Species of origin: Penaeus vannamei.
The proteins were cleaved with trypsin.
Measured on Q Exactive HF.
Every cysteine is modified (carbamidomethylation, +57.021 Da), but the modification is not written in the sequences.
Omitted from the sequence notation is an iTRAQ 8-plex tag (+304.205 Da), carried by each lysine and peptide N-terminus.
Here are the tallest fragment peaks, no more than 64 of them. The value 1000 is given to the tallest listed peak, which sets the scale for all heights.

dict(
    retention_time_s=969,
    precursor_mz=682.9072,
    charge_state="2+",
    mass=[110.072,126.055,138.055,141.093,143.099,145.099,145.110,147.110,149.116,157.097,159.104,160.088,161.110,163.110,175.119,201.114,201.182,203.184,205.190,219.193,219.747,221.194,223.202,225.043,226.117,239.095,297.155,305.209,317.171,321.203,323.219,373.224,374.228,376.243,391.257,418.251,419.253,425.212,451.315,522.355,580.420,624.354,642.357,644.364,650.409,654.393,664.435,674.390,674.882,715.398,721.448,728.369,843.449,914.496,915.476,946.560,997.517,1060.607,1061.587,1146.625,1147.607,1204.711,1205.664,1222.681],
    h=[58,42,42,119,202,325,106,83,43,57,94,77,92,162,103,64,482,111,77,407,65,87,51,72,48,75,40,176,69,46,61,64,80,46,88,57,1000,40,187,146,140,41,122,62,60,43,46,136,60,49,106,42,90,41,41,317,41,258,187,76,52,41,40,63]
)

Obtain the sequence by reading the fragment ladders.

At charge 2+, a precursor m/z of 682.9072 gives a neutral mass of 1363.800 Da.

y ions in order from the C-terminus, measured from water plus a proton (19.018):
y1 451.315: +432.297 = K(+304.21)
y2 522.355: +71.040 = A
y3 650.409: +128.054 = Q
y4 721.448: +71.039 = A
y6 946.560: +225.112 = a gap, perhaps P + Q
End of the y ladder to MH+: 418.25 = N with the terminal +304.21

The b ions, taken from the N-terminus, build up from a proton (1.007):
b1 419.253: +418.246 = N with the terminal +304.21
b3 644.364: +225.111 = a gap, perhaps P + Q
b4 715.398: +71.034 = A
b5 843.449: +128.051 = Q
b6 914.496: +71.047 = A
From the final b ion to the whole peptide (MH+ minus water): 432.30 = K(+304.21)

So far the sequence reads N[gap 225.111]AQAK, with masses in place of the unread parts.

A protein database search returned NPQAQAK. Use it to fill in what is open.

PQ weighs 225.111, for the gap of 225.111.
Calculated mass 1363.803 Da; observed 1363.800 Da.

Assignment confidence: 0.95
Fragment annotation:
| m/z | ion |
|---|---|
| 451.315 | y(1) |
| 522.355 | y(2) |
| 650.409 | y(3) |
| 721.448 | y(4) |
| 946.560 | y(6) |
| 419.253 | b(1) |
| 644.364 | b(3) |
| 715.398 | b(4) |
| 843.449 | b(5) |
| 914.496 | b(6) |
| 391.257 | a(1) |
| 674.390 | precursor-NH3++ |
| 297.155 | internal PQA |
| 425.212 | internal PQAQ |
| 305.209 | tag ion |